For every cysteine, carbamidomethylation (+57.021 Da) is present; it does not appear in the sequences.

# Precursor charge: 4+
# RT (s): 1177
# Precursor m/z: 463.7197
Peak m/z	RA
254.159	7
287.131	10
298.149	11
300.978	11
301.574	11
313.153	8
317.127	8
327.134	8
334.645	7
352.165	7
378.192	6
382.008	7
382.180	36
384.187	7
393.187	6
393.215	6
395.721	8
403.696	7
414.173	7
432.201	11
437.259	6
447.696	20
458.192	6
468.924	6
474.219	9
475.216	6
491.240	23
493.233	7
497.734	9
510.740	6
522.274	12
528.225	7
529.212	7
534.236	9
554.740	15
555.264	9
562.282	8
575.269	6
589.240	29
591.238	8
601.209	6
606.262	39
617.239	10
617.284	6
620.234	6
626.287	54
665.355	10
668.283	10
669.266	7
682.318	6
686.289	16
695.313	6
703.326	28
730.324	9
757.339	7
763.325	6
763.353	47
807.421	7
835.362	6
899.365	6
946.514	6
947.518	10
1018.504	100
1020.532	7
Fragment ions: y4 = 491.240, y5 +D = 606.262, y6 +P = 703.326, y6++ = 352.165, y13++ = 730.324, b10 = 1018.504, b11++ +M = 575.269, y4-NH3 = 474.219, y5-NH3 = 589.240, y6-NH3 = 686.289, int NMA = 317.127
Sequence: GVVHAGREPDMPDNMAR
Probability: 90%
PTMs: none; Precursor mass error: -1.0 ppm; Intensity explained: 34%; Cleavages seen: 5 of 16; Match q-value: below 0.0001; From protein: NADP-dependent malic enzyme (CCNA_02704, A0A0H3CCV7); Organism: Caulobacter vibrioides; Order not fixed by the main ion series: G1-H4, A5-D10, N14-R17

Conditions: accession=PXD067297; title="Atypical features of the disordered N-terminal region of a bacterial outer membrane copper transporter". This one is from Caulobacter vibrioides NA1000. Sample details: strain: NA1000; medium: PYE. The protein sample was treated with trypsin for digestion. The measurements were made on timsTOF Pro.